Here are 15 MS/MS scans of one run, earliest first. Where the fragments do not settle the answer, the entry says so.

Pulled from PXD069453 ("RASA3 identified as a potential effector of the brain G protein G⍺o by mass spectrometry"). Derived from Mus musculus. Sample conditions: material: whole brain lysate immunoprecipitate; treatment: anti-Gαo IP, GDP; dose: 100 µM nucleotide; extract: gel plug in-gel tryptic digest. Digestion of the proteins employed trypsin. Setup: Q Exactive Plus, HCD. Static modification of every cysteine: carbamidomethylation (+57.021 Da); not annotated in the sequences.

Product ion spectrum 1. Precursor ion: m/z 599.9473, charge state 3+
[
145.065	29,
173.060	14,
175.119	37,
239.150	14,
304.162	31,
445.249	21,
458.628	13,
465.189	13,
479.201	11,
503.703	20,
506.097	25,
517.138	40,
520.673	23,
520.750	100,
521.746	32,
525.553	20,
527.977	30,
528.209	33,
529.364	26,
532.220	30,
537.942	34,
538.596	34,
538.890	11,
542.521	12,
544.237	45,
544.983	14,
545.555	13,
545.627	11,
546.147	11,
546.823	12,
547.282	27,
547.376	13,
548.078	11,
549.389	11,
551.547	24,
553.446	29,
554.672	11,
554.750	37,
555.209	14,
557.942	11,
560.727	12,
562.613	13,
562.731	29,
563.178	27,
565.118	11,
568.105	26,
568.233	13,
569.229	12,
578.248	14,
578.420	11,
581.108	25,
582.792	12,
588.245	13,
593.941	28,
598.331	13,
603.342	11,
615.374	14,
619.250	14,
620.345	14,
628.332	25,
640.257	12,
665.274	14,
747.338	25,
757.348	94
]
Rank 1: VRQEEDGRHQEEER picked at isotope +1 0.25; else something else 0.75
Explained peaks: 175.119 -> y1; 239.150 -> b2-NH3; 304.162 -> y2; 520.750 -> y8²⁺; 544.237 -> y4-H2O; 593.941 -> parent-NH3³⁺; 747.338 -> b12²⁺; 757.348 -> b6

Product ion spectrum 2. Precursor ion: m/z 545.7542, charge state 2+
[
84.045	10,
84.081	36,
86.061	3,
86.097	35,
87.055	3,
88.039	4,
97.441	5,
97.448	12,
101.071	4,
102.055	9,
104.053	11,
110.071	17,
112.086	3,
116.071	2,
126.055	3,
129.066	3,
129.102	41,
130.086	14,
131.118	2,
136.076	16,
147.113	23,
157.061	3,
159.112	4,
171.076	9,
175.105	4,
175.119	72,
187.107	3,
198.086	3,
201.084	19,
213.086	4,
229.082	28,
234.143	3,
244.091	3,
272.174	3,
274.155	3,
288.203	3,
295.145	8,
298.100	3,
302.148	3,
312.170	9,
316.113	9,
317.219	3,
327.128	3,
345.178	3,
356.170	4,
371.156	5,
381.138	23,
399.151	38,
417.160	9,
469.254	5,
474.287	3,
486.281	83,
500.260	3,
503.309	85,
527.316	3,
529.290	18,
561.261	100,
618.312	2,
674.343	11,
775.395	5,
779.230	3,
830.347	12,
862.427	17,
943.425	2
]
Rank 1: (+26.02)-SDSTIPSSDR 0.85; else something else 0.15
Explained peaks: 86.061 -> a1; 86.097 -> immonium L/I; 88.039 -> immonium D; 112.086 -> immonium R-NH3; 175.119 -> y1; 201.084 -> a2; 229.082 -> b2; 298.100 -> b3-H2O; 316.113 -> b3; 399.151 -> b4-H2O; 417.160 -> b4; 561.261 -> y5; 674.343 -> y6; 775.395 -> y7; 862.427 -> y8

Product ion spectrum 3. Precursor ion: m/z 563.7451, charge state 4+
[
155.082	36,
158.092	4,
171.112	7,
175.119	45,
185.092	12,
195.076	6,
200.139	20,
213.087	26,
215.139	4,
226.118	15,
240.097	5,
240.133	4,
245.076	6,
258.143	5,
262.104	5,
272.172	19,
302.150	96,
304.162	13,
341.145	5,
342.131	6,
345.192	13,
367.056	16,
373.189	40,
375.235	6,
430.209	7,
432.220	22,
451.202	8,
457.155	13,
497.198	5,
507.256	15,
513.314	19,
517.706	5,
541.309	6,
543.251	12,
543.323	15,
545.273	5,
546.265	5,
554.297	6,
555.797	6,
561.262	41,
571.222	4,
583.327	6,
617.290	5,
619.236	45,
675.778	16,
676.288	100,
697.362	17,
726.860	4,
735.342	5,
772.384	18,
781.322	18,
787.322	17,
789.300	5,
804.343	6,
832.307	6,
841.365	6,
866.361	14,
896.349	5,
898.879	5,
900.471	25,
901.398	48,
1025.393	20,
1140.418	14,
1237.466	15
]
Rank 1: IPDEN(+0.98)GHDRAEDPQDEQER picked at isotope +1 0.90
Explained peaks: 158.092 -> y1-NH3; 175.119 -> y1; 304.162 -> y2; 341.145 -> internal DPQ; 342.131 -> internal PDE; 432.220 -> y3; 451.202 -> y7²⁺; 457.155 -> internal PDEN(+0.98); 543.251 -> y4-H2O; 561.262 -> y4; 675.778 -> b12²⁺; 676.288 -> y5; 787.322 -> y6-NH3; 804.343 -> y6; 841.365 -> y14²⁺; 898.879 -> y15²⁺; 901.398 -> y7

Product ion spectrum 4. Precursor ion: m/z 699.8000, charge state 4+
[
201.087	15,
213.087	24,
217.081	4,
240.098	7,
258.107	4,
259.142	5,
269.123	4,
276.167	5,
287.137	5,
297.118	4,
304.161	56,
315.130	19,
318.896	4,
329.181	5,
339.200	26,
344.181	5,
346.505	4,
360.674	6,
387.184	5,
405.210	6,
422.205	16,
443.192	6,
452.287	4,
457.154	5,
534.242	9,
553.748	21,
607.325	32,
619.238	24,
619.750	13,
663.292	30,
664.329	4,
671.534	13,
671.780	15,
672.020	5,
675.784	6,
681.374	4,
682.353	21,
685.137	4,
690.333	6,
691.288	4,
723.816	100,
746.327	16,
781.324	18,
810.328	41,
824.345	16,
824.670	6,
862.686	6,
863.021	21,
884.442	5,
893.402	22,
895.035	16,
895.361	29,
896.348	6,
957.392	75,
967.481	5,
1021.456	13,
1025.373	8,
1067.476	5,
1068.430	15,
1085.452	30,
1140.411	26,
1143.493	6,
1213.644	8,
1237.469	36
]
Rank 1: IPDEN(+0.98)GHDRAEDPQDEQERMEER 0.80; else something else 0.20
Explained peaks: 287.137 -> y2-NH3; 304.161 -> y2; 360.674 -> y5²⁺; 457.154 -> internal PDEN(+0.98); 553.748 -> b10²⁺; 675.784 -> b12²⁺; 723.816 -> y11²⁺; 781.324 -> y12²⁺; 824.345 -> y20³⁺; 862.686 -> y21³⁺; 895.035 -> y22³⁺; 1085.452 -> y17²⁺

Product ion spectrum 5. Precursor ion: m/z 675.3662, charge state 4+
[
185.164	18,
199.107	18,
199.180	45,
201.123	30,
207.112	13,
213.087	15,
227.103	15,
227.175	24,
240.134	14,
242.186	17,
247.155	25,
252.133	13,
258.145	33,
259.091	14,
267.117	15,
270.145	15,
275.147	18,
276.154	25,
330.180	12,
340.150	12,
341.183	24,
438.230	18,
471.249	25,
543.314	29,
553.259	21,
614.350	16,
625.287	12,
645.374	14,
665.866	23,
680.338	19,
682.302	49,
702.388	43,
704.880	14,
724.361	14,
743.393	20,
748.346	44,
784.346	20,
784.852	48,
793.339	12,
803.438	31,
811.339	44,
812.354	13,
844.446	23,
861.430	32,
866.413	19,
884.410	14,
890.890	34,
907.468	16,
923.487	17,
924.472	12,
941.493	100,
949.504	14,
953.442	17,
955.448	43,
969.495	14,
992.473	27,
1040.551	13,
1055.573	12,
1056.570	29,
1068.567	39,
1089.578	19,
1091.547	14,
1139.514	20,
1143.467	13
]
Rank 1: ISFPTAAPQKDDKVSAVPTEAPEVAK picked at isotope +2 0.90
Explained peaks: 201.123 -> b2; 240.134 -> internal AAP; 252.133 -> internal PTA-H2O; 258.145 -> internal VSA; 270.145 -> internal PTA; 330.180 -> b3-H2O; 341.183 -> internal PTAA; 471.249 -> y9²⁺; 543.314 -> y5; 614.350 -> y6; 743.393 -> y7; 844.446 -> y8; 923.487 -> y9-H2O; 924.472 -> y9-NH3; 941.493 -> y9

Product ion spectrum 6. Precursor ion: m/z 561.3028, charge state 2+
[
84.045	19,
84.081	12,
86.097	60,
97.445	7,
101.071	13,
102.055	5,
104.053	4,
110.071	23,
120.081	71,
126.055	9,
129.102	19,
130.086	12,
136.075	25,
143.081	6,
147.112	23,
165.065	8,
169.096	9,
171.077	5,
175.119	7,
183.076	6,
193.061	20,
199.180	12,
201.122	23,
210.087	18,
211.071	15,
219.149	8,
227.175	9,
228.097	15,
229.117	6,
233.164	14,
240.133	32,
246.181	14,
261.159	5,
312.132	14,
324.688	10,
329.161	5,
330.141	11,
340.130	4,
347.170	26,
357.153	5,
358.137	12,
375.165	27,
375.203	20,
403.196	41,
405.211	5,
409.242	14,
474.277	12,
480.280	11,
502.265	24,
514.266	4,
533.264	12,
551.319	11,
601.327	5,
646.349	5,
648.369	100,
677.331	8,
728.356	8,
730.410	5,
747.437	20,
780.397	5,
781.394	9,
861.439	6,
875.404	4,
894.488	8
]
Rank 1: (+42.01)-QGFVPAAYVK 0.75; else something else 0.25
Explained peaks: 84.045 -> immonium Q-NH3; 84.081 -> immonium K-NH3; 101.071 -> immonium Q; 120.081 -> immonium F; 129.102 -> y1-H2O; 130.086 -> y1-NH3; 136.075 -> immonium Y; 143.081 -> a1; 147.112 -> y1; 169.096 -> internal PA; 171.077 -> b1; 210.087 -> b2-H2O; 211.071 -> b2-NH3; 228.097 -> b2; 240.133 -> internal PAA; 246.181 -> y2; 324.688 -> y6²⁺; 347.170 -> a3; 357.153 -> b3-H2O; 358.137 -> b3-NH3; 375.165 -> b3; 403.196 -> internal PAAY; 405.211 -> internal AAYV; 409.242 -> y3; 480.280 -> y4; 502.265 -> internal PAAYV; 551.319 -> y5; 648.369 -> y6; 730.410 -> y7-NH3; 747.437 -> y7

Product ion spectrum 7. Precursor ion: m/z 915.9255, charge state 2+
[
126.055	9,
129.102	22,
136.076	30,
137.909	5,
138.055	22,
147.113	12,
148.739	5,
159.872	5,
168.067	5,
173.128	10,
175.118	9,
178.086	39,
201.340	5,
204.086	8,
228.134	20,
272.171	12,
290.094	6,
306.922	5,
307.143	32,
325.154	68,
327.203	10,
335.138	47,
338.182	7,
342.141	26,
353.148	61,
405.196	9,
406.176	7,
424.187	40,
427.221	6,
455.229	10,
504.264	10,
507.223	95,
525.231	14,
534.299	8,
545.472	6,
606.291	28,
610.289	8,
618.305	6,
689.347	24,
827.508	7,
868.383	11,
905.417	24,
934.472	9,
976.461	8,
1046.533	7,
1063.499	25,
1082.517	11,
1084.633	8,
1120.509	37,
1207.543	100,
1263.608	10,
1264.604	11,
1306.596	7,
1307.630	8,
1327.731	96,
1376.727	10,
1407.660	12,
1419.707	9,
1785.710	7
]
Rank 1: (+42.01)-YFATVSGSASEANVEEK 0.85; else something else 0.15
Explained peaks: 129.102 -> y1-H2O; 136.076 -> immonium Y; 147.113 -> y1; 178.086 -> a1; 325.154 -> a2; 335.138 -> b2-H2O; 353.148 -> b2; 405.196 -> y3; 406.176 -> b3-H2O; 424.187 -> b3; 504.264 -> y4; 507.223 -> b4-H2O; 525.231 -> b4; 606.291 -> b5-H2O; 618.305 -> y5; 689.347 -> y6; 905.417 -> y8; 976.461 -> y9; 1063.499 -> y10; 1120.509 -> y11; 1207.543 -> y12; 1306.596 -> y13; 1407.660 -> y14

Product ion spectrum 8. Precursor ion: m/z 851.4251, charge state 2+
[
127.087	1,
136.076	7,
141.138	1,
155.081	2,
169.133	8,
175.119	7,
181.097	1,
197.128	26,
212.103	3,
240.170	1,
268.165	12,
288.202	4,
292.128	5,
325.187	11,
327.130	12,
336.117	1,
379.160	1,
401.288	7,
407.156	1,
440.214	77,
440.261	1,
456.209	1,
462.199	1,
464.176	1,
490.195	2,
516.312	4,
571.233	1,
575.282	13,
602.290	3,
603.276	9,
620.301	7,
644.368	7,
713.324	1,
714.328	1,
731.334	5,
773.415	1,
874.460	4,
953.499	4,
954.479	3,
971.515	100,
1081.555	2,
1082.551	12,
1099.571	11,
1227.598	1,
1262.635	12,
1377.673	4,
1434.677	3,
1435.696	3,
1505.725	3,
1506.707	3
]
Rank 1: (+26.02)-IGAGDYQPTEQDILR 0.90
Explained peaks: 136.076 -> immonium Y; 169.133 -> a2; 175.119 -> y1; 197.128 -> b2; 240.170 -> a3; 268.165 -> b3; 288.202 -> y2; 292.128 -> internal YQ; 325.187 -> b4; 336.117 -> internal GDY; 401.288 -> y3; 407.156 -> internal DYQ; 440.214 -> b5; 456.209 -> internal QPTE; 464.176 -> internal GDYQ; 516.312 -> y4; 571.233 -> internal PTEQD; 575.282 -> a6; 603.276 -> b6; 644.368 -> y5; 713.324 -> b7-H2O; 731.334 -> b7; 773.415 -> y6; 874.460 -> y7; 953.499 -> y8-H2O; 954.479 -> y8-NH3; 971.515 -> y8; 1081.555 -> y9-H2O; 1082.551 -> y9-NH3; 1099.571 -> y9; 1262.635 -> y10; 1377.673 -> y11; 1434.677 -> y12; 1505.725 -> y13

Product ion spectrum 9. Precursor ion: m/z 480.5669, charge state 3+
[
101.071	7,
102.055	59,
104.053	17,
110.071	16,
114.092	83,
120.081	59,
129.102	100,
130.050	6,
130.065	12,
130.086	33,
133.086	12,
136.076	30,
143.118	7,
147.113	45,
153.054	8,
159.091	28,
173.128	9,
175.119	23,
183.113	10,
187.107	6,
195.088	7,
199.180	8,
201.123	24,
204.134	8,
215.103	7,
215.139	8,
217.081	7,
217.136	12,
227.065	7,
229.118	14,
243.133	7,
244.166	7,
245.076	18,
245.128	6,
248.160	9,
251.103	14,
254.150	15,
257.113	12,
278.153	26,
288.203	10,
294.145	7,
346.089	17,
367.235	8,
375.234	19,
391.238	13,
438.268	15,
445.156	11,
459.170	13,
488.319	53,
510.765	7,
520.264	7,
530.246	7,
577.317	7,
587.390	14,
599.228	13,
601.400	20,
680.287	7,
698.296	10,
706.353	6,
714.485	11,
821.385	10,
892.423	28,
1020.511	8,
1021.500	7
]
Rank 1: (+42.01)-VDYKADEWLMK 0.85; else something else 0.15
Explained peaks: 102.055 -> immonium E; 104.053 -> immonium M; 114.092 -> a1; 129.102 -> y1-H2O; 130.086 -> y1-NH3; 136.076 -> immonium Y; 147.113 -> y1; 159.091 -> immonium W; 229.118 -> a2; 257.113 -> b2; 278.153 -> y2; 391.238 -> y3; 510.765 -> y8²⁺; 577.317 -> y4; 706.353 -> y5; 821.385 -> y6; 892.423 -> y7; 1020.511 -> y8

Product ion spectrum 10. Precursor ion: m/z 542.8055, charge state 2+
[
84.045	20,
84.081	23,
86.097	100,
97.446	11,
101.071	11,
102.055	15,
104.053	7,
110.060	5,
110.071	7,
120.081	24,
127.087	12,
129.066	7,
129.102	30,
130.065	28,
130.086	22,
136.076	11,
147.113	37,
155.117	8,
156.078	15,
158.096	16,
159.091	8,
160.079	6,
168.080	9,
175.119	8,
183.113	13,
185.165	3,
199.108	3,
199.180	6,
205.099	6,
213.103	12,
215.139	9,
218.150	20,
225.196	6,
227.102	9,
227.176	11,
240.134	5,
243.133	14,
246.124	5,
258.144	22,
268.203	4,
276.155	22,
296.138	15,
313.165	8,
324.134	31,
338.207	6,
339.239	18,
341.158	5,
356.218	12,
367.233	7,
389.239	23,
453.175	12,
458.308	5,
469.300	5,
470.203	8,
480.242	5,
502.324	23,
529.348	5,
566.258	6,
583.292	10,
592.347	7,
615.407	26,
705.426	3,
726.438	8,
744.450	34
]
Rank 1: (+26.02)-QWELLLEK 0.65; else something else 0.35
Explained peaks: 84.045 -> immonium E-H2O; 84.081 -> immonium K-NH3; 86.097 -> immonium L/I; 101.071 -> immonium Q; 102.055 -> immonium E; 127.087 -> a1; 129.102 -> y1-H2O; 130.086 -> y1-NH3; 147.113 -> y1; 159.091 -> immonium W; 199.180 -> internal LL-CO; 215.139 -> internal EL-CO; 227.176 -> internal LL; 243.133 -> internal EL; 258.144 -> y2-H2O; 276.155 -> y2; 313.165 -> a2; 324.134 -> b2-NH3; 338.207 -> internal ELL-H2O; 341.158 -> b2; 356.218 -> internal ELL; 389.239 -> y3; 453.175 -> b3-NH3; 469.300 -> internal ELLL; 470.203 -> b3; 502.324 -> y4; 566.258 -> b4-NH3; 583.292 -> b4; 615.407 -> y5; 726.438 -> y6-H2O; 744.450 -> y6

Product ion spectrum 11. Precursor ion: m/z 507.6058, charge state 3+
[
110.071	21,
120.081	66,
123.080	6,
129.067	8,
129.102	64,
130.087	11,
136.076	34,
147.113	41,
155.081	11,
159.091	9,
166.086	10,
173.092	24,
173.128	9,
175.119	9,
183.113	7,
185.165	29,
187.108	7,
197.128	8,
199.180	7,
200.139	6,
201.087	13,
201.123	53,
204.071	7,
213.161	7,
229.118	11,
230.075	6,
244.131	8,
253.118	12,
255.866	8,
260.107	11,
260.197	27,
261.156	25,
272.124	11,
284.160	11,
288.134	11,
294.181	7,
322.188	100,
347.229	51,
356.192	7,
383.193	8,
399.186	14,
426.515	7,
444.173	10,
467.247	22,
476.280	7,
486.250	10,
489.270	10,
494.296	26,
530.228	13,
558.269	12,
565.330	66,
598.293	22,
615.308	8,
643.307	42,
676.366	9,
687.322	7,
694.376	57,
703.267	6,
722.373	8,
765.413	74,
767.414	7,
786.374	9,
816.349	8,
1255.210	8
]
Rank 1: (+26.02)-EKDMLLAEAFSLK 0.80; else something else 0.20
Explained peaks: 120.081 -> immonium F; 129.102 -> y1-H2O; 130.087 -> y1-NH3; 147.113 -> y1; 173.092 -> internal AE-CO; 173.128 -> internal SL-CO; 183.113 -> internal SL-H2O; 201.087 -> internal AE; 201.123 -> internal SL; 244.131 -> internal KD; 260.197 -> y2; 272.124 -> internal AEA; 284.160 -> b2; 347.229 -> y3; 399.186 -> b3; 476.280 -> y4-H2O; 494.296 -> y4; 530.228 -> b4; 565.330 -> y5; 643.307 -> b5; 676.366 -> y6-H2O; 694.376 -> y6; 765.413 -> y7

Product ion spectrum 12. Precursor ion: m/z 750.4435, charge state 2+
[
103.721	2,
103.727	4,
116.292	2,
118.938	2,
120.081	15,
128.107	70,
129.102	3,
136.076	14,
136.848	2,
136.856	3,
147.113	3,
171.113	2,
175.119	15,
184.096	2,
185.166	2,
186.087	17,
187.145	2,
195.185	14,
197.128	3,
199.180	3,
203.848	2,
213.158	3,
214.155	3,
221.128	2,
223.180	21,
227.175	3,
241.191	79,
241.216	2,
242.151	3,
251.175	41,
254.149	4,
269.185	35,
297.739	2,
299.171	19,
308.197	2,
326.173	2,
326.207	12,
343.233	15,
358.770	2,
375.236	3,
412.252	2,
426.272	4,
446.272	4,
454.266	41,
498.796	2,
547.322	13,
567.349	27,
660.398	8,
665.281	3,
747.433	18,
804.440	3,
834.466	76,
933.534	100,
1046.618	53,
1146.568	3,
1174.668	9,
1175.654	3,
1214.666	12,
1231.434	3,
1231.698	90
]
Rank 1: (+42.01)-LIGQIVSSITASLR 0.75; else something else 0.25
Explained peaks: 128.107 -> a1; 171.113 -> internal IG; 175.119 -> y1; 185.166 -> internal IV-CO; 186.087 -> internal GQ; 213.158 -> internal IV; 214.155 -> internal QI-CO; 241.191 -> a2; 242.151 -> internal QI; 251.175 -> b2-H2O; 269.185 -> b2; 299.171 -> internal IGQ; 308.197 -> b3-H2O; 326.207 -> b3; 375.236 -> y3; 412.252 -> internal IGQI; 426.272 -> a4; 446.272 -> y4; 454.266 -> b4; 547.322 -> y5; 567.349 -> b5; 660.398 -> y6; 747.433 -> y7; 834.466 -> y8; 933.534 -> y9; 1046.618 -> y10; 1174.668 -> y11; 1214.666 -> y12-NH3; 1231.698 -> y12

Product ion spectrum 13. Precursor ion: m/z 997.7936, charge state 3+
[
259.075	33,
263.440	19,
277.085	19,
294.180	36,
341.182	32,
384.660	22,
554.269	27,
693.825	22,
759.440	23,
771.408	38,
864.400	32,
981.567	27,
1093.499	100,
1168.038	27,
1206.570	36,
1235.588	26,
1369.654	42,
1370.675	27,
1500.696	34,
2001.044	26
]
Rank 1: EM(+15.99)ASVGEPDKLSMVMYLTQFYEMFK picked at isotope +1 0.90
Explained peaks: 259.075 -> b2-H2O; 277.085 -> b2; 294.180 -> y2; 341.182 -> internal PDK; 554.269 -> y4; 864.400 -> y6; 1093.499 -> y8; 1206.570 -> y9; 1369.654 -> y10; 1500.696 -> y11

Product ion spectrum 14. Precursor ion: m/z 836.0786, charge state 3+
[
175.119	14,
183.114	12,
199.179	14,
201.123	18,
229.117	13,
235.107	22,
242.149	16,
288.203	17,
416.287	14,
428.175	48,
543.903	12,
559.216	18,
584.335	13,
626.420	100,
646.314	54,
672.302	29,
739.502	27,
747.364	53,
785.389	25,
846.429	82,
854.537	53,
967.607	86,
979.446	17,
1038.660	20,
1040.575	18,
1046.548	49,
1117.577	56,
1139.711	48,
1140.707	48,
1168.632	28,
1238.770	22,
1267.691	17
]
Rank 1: (+42.01)-QAADMILLDDNFASIVTGVEEGR 0.40; else something else 0.60
Explained peaks: 175.119 -> y1; 183.114 -> internal SI-H2O; 201.123 -> internal SI; 229.117 -> internal LD; 428.175 -> b4; 559.216 -> b5; 646.314 -> y6; 672.302 -> b6; 747.364 -> y7; 785.389 -> b7; 846.429 -> y8; 1046.548 -> y10; 1117.577 -> y11

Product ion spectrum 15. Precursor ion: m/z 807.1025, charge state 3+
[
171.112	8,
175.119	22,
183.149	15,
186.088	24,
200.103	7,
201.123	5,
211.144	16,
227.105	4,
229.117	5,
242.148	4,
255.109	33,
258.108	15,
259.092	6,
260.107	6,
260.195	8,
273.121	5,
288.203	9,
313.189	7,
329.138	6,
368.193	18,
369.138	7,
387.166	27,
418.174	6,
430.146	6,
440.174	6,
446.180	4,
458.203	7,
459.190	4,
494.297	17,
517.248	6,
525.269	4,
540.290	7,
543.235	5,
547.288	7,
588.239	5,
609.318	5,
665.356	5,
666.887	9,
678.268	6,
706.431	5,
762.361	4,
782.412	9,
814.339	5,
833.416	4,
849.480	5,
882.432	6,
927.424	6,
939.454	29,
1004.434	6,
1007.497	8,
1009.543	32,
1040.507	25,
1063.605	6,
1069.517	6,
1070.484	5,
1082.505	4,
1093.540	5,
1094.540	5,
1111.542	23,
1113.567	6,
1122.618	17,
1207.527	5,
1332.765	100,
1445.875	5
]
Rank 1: NASLMQEAGAIPLLGGLLEHLDR picked at isotope +1 0.90
Explained peaks: 171.112 -> internal LG; 175.119 -> y1; 183.149 -> internal IP-CO; 186.088 -> b2; 200.103 -> internal AGA; 201.123 -> internal SL; 211.144 -> internal IP; 229.117 -> internal LD; 242.148 -> internal GAI; 255.109 -> b3-H2O; 258.108 -> internal QE; 260.107 -> internal MQ; 273.121 -> b3; 313.189 -> internal AGAI; 368.193 -> b4-H2O; 517.248 -> b5; 540.290 -> y4; 666.887 -> y12²⁺; 782.412 -> y6; 1009.543 -> y9; 1122.618 -> y10; 1332.765 -> y12